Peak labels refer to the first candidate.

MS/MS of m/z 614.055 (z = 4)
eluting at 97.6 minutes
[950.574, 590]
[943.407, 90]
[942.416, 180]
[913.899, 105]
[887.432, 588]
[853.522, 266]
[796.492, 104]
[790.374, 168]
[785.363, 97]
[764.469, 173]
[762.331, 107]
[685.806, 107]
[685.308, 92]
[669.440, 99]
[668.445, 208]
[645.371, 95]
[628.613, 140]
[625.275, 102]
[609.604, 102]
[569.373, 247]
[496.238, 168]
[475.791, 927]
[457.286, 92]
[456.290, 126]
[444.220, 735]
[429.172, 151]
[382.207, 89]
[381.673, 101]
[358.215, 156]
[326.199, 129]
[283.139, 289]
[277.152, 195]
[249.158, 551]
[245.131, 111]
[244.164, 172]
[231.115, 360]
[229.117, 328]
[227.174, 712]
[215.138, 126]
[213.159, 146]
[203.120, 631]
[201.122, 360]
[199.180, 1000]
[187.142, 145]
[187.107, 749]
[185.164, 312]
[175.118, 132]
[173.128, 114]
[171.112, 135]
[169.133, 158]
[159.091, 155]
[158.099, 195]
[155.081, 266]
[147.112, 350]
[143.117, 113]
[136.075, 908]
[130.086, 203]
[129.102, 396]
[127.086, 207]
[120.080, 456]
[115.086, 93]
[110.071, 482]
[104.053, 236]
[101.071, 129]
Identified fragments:
147.112: y1 +K
496.238: y4 +YAD
625.275: y5 +E
762.331: y6 +H
381.673: y6²⁺
685.308: y12²⁺
785.363: y14²⁺ +SI
913.899: y16²⁺ +PC(+57.02)
609.604: y16³⁺
942.416: y17²⁺ +G
628.613: y17³⁺
227.174: b2 +LL
358.215: b3 +M
457.286: b4 +V
129.102: y1-H2O
130.086: y1-NH3
199.180: a2
104.053: imm M
110.071: imm H
136.075: imm Y
685.806: y12²⁺ isotope
Interpretation: LLMVIGPC(+57.02)SIHDVNAAHEYADK
Assignment confidence: very strong
Other candidates: nothing close
Theoretical neutral mass: 2452.1879 Da
Bonds covered: 11 of 21
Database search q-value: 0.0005
Precursor neutral mass: 2452.191 Da

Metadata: Peptides were produced with trypsin as the protease. The instrument was Q Exactive, and the fragmentation method was HCD.